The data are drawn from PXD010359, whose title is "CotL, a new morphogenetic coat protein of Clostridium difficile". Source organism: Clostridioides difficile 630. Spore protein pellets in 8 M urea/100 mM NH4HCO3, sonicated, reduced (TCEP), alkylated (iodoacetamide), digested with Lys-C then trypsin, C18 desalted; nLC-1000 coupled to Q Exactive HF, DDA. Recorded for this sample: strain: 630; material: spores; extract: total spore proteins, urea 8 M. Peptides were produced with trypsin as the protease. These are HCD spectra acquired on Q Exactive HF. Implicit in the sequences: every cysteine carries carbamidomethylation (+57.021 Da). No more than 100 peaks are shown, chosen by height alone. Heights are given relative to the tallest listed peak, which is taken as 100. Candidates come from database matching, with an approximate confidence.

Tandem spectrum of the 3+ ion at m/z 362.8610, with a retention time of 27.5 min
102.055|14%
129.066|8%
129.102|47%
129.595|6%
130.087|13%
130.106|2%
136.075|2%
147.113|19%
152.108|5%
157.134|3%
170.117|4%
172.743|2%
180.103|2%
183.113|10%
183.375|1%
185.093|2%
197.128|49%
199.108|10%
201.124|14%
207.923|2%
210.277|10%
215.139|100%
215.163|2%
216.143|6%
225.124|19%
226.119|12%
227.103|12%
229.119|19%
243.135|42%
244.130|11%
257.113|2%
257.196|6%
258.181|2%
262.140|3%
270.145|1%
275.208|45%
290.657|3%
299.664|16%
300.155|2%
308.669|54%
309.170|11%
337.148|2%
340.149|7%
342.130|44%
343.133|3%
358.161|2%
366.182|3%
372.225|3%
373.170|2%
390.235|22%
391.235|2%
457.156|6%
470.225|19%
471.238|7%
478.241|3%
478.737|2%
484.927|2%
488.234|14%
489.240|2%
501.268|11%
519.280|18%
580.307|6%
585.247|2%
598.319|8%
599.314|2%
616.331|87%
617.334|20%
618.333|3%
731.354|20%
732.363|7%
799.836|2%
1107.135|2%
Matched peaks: 102.055 -> immonium E, 129.102 -> y_1-H2O, 129.595 -> y_2-NH3^2, 130.087 -> y_1-NH3, 130.106 -> y_1-H2O+i, 147.113 -> y_1, 199.108 -> internal PE-CO, 201.124 -> internal ID-CO, 215.139 -> a_2, 216.143 -> a_2+i, 225.124 -> b_2-H2O, 227.103 -> internal PE, 229.119 -> internal ID, 243.135 -> b_2, 244.130 -> internal DK, 257.196 -> y_2-H2O, 258.181 -> y_2-NH3, 275.208 -> y_2, 299.664 -> y_5-H2O^2, 300.155 -> y_5-NH3^2, 308.669 -> y_5^2, 309.170 -> y_5^2+i, 340.149 -> internal EID-H2O, 342.130 -> internal DPE, 343.133 -> internal DPE+i, 358.161 -> internal EID, 366.182 -> y_6^2, 372.225 -> y_3-H2O, 373.170 -> internal EDK, 390.235 -> y_3, 391.235 -> y_3+i, 457.156 -> internal DPED, 470.225 -> internal PEDK, 478.241 -> y_8-H2O^2, 501.268 -> y_4-H2O, 519.280 -> y_4, 598.319 -> y_5-H2O, 616.331 -> y_5, 617.334 -> y_5+i, 618.333 -> y_5+2i, 731.354 -> y_6, 732.363 -> y_6+i
Sequence: LEIDPEDKK (prob. 0.99)
PTMs: none; Theoretical neutral mass: 1085.5605 Da; Precursor mass error: +0.7 ppm; Explained intensity: 82%; Bonds covered: 7 of 8; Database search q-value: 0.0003; From protein: Alpha-subunit of electron transfer flavoprotein (etfA1, Q188I8); Residues: 132-140; Order not fixed by the main ion series: L1-E2